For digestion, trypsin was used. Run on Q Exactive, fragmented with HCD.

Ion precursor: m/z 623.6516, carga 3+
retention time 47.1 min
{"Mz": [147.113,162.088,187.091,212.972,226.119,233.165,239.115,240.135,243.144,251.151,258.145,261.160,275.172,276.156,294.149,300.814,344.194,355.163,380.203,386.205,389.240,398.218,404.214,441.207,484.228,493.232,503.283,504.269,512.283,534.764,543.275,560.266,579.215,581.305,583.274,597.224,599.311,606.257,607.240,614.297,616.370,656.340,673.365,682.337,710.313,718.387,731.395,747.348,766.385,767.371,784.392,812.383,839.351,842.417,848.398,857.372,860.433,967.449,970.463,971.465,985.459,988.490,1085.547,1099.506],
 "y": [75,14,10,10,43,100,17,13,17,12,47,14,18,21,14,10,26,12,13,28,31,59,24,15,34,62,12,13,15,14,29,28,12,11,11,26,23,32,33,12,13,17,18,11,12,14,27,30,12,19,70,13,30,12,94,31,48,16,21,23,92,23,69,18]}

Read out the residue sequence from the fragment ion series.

In neutral form, the 3+ precursor at m/z 623.6516 has a mass of 1867.933 Da.

y ions, from the C-terminus, starting at water plus a proton (19.018):
y1 147.113: +128.095 = K
y2 275.172: +128.059 = Q
y3 404.214: +129.042 = E
y4 503.283: +99.069 = V
y5 616.370: +113.087 = L/I
y6 731.395: +115.025 = D
y7 860.433: +129.038 = E
y8 988.490: +128.057 = Q
y9 1085.547: +97.057 = P
Going from the last y ion to the whole peptide (MH+): 783.39 = a gap, not read here

Stepping through the b ions from the N-terminus, beginning from a proton (1.007):
b2 243.144: +242.137 = maybe E + L/I, or K + N; order not shown
b3 344.194: +101.050 = T
b5 512.283: +168.089 = maybe A + P; order not shown
b6 599.311: +87.028 = S
b7 656.340: +57.029 = G
b8 784.392: +128.052 = Q

Putting the steps together: [242.137]T[168.089]SGQPQEDLVEQK. This is not a full sequence. Any L could be I.

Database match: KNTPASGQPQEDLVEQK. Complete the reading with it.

242.137: KN, 242.138 by calculation
168.089: PA, 168.090 by calculation
Its calculated mass is 1867.928 Da, and the precursor gives 1867.933.

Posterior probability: 99%
Fragment assignments:
- y1, 147.11
- b2-NH3, 226.12
- b2, 243.14
- y2-NH3, 258.15
- y2, 275.17
- b3, 344.19
- internal PQE, 355.16
- y3-H2O, 386.21
- y3, 404.21
- internal PASGQ, 441.21
- y4, 503.28
- b5, 512.28
- y9-NH3++, 534.76
- y9++, 543.28
- b6-H2O, 581.31
- internal PQEDL, 583.27
- b6, 599.31
- y5, 616.37
- b7, 656.34
- internal PQEDLV, 682.34
- y6, 731.40
- b8-H2O, 766.39
- b8-NH3, 767.37
- b8, 784.39
- y7-H2O, 842.42
- y7, 860.43
- y8-NH3, 971.47
- y8, 988.49
- y9, 1085.55